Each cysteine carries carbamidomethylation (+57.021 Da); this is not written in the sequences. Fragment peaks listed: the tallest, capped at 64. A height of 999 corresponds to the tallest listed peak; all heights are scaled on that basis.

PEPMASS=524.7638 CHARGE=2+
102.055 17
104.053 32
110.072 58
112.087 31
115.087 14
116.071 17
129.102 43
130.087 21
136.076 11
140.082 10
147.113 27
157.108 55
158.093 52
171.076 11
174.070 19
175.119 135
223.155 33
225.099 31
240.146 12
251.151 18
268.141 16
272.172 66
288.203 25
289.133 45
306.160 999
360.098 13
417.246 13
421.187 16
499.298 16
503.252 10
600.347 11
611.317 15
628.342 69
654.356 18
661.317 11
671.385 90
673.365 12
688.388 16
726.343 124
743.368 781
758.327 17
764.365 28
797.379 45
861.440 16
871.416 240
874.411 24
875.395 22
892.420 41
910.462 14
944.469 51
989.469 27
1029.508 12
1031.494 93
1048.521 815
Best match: RQTLEDMR, 99%
Modifications: none; Calculated monoisotopic mass: 1047.5131 Da; Error: -0.1 ppm; Share of listed intensity explained: 75%; From protein: Polyadenylate-binding protein (Tb09.211.2150, Q38DU2); Residues: 372-379; Observed mass: 1047.513 Da; Order taken from the database: T3-L4
Matched peaks:
* 102.055 = Imm-E
* 104.053 = Imm-M
* 112.087 = Imm-R-NH3
* 157.108 = y(1)-H2O
* 158.093 = y(1)-NH3
* 175.119 = y(1)
* 268.141 = b(2)-NH3
* 289.133 = y(2)-NH3
* 306.160 = y(2)
* 421.187 = y(3)
* 499.298 = b(4)
* 600.347 = a(5)
* 611.317 = b(5)-NH3
* 628.342 = b(5)
* 726.343 = b(6)-NH3
* 743.368 = b(6)
* 764.365 = y(6)
* 874.411 = b(7)
* 875.395 = y(7)-NH3
* 892.420 = y(7)
* 1048.521 = p

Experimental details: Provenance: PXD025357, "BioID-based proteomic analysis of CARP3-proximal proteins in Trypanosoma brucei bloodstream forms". The sample is from Trypanosoma brucei. Sample details: material: cells; time: bloodstream form. The peptides result from digestion with trypsin. For these measurements the instrument was Q Exactive. The software merged each recognised isotope cluster into one peak at charge 1.